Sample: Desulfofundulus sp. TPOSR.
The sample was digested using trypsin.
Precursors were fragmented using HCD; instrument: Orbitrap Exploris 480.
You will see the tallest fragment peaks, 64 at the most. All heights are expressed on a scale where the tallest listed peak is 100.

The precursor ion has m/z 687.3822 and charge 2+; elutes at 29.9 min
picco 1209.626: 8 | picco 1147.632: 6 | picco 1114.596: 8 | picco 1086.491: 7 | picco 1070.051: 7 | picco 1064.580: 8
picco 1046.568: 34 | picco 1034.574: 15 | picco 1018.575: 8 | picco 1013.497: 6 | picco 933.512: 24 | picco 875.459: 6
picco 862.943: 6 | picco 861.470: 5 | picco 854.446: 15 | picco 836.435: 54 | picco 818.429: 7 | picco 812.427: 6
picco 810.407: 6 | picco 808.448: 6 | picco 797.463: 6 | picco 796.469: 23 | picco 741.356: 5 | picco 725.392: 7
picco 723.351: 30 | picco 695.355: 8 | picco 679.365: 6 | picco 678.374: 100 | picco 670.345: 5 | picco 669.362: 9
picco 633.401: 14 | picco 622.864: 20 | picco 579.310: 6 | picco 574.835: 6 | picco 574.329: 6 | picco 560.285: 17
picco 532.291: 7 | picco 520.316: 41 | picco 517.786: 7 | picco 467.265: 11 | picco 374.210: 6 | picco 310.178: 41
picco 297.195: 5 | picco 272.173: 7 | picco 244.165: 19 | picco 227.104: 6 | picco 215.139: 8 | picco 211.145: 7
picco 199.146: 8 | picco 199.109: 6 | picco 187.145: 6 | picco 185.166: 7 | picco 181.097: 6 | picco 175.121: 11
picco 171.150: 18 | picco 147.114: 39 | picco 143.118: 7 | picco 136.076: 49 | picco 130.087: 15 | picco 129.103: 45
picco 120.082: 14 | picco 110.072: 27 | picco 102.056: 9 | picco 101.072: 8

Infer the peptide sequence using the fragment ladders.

For precursor m/z 687.3822 and charge 2+: neutral mass 1372.750 Da.

y ladder from the C-terminus, baseline water + proton = 19.018:
y1 147.114: +128.096 = K
y2 310.178: +163.064 = Y
y4 520.316: +210.138 = a gap that could be L/I + P
y5 633.401: +113.085 = L/I
y6 796.469: +163.068 = Y
y7 933.512: +137.043 = H
y8 1034.574: +101.062 = T
Going from the last y ion to the whole peptide (MH+): 339.18 = a stretch of undetermined residues

Start at 1.007 (a proton) and follow the b series from the N-terminus:
b2 227.104: +226.097 = a gap that could be E + P
b(n) 741.356: +514.252 = a stretch of undetermined residues
b(n) 854.446: +113.090 = L/I
b(n) 1064.580: +210.134 = a gap that could be L/I + P
Going from the last b ion to the whole peptide (MH+ minus water): 291.17 = a gap that could be K + Y

Between the cleavages of b 227.104 and y 1034.574, by the precursor mass: 113.09 = L/I

Sequence with mass gaps: [gap 226.097]LTHYL[gap 210.134]YK. Mass does not tell L from I, so L stands for either.

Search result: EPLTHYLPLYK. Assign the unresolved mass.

The gap of 226.097 is EP, calculated 226.095.
The gap of 210.134 is PL, calculated 210.137.
Its calculated mass is 1372.739 Da, and the precursor gives 1372.750.

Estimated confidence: very high
Identified fragments: 102.056 = a1, 110.072 = Imm-H, 129.103 = y1-H2O, 130.087 = y1-NH3, 136.076 = Imm-Y, 147.114 = y1, 187.145 = int(LT-CO), 199.109 = a2, 211.145 = int(PL), 215.139 = int(LT), 227.104 = b2, 310.178 = y2, 374.210 = int(YLP), 467.265 = y7++, 517.786 = y8++, 520.316 = y4, 560.285 = b5-H2O, 574.329 = y9++, 574.835 = y9++ 13C, 622.864 = y10++, 633.401 = y5, 678.374 = precursor-H2O++, 723.351 = b6-H2O, 741.356 = b6, 796.469 = y6, 836.435 = b7-H2O, 854.446 = b7, 933.512 = y7, 1034.574 = y8, 1046.568 = b9-H2O, 1064.580 = b9, 1209.626 = b10-H2O